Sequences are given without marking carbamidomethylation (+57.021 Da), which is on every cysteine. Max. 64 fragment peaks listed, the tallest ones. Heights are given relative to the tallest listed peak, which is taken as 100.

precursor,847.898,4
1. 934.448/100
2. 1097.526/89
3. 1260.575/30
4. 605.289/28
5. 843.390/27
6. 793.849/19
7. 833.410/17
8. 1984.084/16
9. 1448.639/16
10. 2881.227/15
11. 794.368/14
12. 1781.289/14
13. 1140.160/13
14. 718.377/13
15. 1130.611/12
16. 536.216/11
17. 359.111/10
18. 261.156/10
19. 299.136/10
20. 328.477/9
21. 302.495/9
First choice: KFAYSHYDEVSQMVIAATSYYTDINTENK (prob. 0.90)
Modified residues: none | Formula: C151H222N36O51S | Intensity explained: 72% | Bonds covered: 10 of 28 | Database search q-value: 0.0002 | Neutral mass: 3387.563 Da
Fragment ions:
- 261.156: y2
- 605.289: y5
- 718.377: y6
- 793.849: b13++
- 833.410: y7
- 843.390: b14++
- 934.448: y8
- 1097.526: y9
- 1260.575: y10
- 1448.639: y12

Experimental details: Experimental condition: organism: Helicobacter pylori. The enzyme used for digestion was trypsin.